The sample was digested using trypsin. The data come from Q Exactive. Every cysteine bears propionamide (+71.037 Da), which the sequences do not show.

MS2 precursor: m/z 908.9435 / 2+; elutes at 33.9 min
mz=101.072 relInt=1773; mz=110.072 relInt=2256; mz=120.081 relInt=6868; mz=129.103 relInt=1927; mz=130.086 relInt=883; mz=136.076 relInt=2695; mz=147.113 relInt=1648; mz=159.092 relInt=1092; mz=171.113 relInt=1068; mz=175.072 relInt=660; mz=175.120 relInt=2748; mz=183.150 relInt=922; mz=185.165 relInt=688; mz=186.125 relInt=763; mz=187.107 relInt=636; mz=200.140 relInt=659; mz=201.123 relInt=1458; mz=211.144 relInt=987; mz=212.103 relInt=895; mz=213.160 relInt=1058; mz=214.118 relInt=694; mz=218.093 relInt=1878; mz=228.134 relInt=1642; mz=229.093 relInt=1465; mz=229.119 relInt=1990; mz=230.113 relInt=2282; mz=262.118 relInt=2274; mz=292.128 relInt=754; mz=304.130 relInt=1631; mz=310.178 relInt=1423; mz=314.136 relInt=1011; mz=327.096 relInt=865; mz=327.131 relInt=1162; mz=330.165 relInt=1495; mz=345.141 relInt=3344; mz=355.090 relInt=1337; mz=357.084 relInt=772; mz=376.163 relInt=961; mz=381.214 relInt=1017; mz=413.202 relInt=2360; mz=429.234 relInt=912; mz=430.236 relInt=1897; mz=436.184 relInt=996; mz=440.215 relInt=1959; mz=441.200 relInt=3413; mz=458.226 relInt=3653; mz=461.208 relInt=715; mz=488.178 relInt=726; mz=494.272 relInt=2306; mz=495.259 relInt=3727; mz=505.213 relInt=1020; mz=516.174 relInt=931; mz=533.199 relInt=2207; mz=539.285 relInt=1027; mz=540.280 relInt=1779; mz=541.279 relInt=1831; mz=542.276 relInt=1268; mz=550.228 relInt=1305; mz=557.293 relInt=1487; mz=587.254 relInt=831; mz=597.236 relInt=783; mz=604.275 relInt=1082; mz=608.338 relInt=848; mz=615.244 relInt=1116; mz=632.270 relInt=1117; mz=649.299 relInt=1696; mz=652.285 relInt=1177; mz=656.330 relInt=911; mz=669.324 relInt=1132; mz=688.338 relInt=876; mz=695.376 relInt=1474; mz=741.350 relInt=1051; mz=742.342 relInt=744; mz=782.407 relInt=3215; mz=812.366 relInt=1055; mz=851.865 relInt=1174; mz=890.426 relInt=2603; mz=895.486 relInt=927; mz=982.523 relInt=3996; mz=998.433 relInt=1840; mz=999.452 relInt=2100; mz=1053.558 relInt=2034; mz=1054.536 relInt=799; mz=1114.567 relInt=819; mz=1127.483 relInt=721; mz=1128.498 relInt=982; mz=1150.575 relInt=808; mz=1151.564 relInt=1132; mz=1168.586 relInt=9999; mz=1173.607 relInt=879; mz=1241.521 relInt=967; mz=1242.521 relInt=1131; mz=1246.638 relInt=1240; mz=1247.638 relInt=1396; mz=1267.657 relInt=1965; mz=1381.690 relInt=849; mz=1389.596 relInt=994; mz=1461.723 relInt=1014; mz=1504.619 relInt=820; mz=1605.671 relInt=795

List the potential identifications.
{"SSFNNVN[Deamidated]ASISSINAYK": 0.98}

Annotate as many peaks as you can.
  1168.586 y11
  120.081 immonium F
  982.523 y9
  495.259 y4
  782.407 y7
  136.076 immonium Y
  533.199 b5-NH3
  1053.558 y10
  1267.657 y12
  129.103 y1-H2O
  649.299 b6
  147.113 y1
  304.130 b3-H2O
  695.376 y6
  310.178 y2
  550.228 b5
  1151.564 y11-NH3
  632.270 b6-NH3
  381.214 y3
  436.184 b4
  376.163 int FNN
  895.486 y8
  130.086 y1-NH3
  1381.690 y13
  608.338 y5
  1150.575 y11-H2O
  175.072 b2

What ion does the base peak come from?
m/z 1168.586, ion y11, the last 11 residues (NASISSINAYK), charge 1+.

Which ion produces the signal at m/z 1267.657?
m/z: 1267.657 | Ion: y12 | Description: the last 12 residues (VNASISSINAYK), charge 1+

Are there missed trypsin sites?
There are none.